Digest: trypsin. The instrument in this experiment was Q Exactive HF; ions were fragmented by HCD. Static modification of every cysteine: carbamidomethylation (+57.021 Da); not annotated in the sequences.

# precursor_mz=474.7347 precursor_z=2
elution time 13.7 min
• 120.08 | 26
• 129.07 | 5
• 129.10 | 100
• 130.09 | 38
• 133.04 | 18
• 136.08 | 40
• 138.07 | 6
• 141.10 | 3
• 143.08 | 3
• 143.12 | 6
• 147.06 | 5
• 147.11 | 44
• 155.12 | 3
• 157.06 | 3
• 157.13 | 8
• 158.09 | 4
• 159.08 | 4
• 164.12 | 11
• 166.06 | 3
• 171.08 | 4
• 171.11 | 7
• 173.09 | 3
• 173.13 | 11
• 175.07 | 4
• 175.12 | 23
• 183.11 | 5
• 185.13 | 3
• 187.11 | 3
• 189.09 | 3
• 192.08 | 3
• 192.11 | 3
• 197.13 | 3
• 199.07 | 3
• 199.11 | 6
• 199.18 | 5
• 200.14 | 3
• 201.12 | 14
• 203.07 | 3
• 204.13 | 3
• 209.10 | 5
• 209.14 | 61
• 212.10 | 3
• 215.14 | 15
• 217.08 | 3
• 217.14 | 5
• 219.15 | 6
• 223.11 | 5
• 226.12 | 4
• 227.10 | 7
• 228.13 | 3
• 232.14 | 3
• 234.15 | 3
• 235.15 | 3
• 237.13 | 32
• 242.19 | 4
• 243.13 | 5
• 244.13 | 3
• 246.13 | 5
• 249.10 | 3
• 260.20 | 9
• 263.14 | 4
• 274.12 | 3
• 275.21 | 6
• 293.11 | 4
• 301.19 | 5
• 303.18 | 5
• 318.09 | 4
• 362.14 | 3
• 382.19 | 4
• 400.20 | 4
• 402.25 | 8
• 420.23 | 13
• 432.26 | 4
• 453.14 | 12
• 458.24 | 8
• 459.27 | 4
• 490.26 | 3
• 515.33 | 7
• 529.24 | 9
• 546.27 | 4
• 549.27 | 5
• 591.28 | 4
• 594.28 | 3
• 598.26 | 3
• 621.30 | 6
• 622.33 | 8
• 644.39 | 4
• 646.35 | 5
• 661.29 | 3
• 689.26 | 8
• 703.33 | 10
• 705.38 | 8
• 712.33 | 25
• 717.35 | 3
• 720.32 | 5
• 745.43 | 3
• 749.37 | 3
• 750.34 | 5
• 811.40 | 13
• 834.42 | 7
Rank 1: HVYECLK, almost certain, 99%
Modified residues: only the fixed ones | Molecular formula: C42H65N11O12S | Monoisotopic mass: 947.4535 Da | Explained intensity: 50% | Backbone bonds with an ion: 6 of 6 | Precursor neutral mass: 947.455 Da | Residues whose order the peaks leave open: none
What each peak is: 129.10 y1-H2O, 209.14 a2, 147.11 y1, 136.08 imm Y, 130.09 y1-NH3, 237.13 b2, 712.33 y5, 133.04 imm C(cam), 420.23 y3, 811.40 y6, 453.14 internal YEC, 529.24 b4, 260.20 y2, 689.26 b5, 549.27 y4, 382.19 b3-H2O, 400.20 b3, 242.19 y2-H2O